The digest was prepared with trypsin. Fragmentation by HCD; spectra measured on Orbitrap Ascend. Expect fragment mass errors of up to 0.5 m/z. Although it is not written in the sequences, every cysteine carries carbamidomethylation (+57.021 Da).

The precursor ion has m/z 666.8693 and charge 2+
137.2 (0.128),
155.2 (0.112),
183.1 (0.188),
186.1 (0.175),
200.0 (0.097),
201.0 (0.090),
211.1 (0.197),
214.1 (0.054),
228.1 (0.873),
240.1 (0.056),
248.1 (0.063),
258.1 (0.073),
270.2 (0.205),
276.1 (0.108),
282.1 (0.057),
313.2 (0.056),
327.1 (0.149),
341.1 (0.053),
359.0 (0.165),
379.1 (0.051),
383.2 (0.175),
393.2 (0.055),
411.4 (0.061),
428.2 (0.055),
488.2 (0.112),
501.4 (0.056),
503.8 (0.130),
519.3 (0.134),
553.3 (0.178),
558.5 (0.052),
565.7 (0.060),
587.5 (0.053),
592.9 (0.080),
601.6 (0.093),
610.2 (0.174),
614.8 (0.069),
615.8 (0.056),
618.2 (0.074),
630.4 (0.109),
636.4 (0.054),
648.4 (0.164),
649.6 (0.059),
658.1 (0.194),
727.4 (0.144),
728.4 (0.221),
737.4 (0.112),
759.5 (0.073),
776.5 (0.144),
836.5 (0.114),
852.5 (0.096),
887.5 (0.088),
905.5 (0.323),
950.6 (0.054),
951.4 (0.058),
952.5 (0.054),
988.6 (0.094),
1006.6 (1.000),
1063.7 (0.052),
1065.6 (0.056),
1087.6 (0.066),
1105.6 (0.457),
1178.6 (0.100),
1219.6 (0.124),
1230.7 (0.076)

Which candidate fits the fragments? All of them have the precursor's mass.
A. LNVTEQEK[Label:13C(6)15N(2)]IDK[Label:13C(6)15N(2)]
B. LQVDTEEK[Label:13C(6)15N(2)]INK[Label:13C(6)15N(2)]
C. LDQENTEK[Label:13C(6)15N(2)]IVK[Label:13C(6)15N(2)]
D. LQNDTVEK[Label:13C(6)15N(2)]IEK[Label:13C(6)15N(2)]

LNVTEQEK[Label:13C(6)15N(2)]IDK[Label:13C(6)15N(2)], candidate A.

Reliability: 99%
Labelled peaks:
137.2: y1-18
155.2: y1
200.0: a2
211.1: b2-17
228.1: b2
270.2: y2
327.1: b3
383.2: y3
411.4: b4-17
428.2: b4
501.4: y4-18
503.8: y8^2
519.3: y4
553.3: y9^2
630.4: y5-18
648.4: y5
658.1: parent-18^2
759.5: y6-17
776.5: y6
887.5: y7-18
905.5: y7
950.6: b8
988.6: y8-18
1006.6: y8
1063.7: b9
1087.6: y9-18
1105.6: y9
1178.6: b10
1219.6: y10